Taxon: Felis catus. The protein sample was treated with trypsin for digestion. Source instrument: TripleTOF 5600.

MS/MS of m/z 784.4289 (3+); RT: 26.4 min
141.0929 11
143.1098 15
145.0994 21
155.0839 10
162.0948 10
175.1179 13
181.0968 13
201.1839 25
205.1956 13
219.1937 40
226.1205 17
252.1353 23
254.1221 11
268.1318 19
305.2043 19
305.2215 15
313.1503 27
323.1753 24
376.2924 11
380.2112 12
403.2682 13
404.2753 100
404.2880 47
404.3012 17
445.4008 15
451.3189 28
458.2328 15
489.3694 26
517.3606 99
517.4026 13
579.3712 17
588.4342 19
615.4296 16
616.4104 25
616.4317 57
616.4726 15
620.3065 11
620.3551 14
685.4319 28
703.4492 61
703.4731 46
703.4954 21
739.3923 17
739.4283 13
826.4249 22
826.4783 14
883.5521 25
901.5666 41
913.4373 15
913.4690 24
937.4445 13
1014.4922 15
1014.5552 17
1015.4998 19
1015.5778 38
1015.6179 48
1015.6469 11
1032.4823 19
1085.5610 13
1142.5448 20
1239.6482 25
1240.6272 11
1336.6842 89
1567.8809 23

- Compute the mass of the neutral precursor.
  Taking the proton mass 1.00728 off the m/z and then multiplying by 3 gives 2350.265 Da.

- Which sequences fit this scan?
  - [iTRAQ8plex]-VLVSPTNPPGATSSC[Carbamidomethyl]QK[iTRAQ8plex]: 99%

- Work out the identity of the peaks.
  int. PGA 226.12
int. PPG 252.14
int. PTN 313.15
a1 376.29
b1 404.28
y1 451.32
a2 489.37
b2 517.36
y2 579.37
a3 588.43
b3 616.43
y9²⁺ 620.31
b4 703.47
y4 826.42
b6-H2O 883.55
b6 901.57
y5 913.47
b7 1015.62
y7 1085.56
y9 1239.65
y10 1336.68

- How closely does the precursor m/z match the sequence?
  Taking 784.4331 as the calculated m/z, the error equals -5.4 ppm.

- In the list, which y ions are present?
  y1, y2, y4, y5, y7, y9 and y10.

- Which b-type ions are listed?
  b1, b2, b3, b4, b6 and b7.

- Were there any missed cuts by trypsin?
  No missed sites.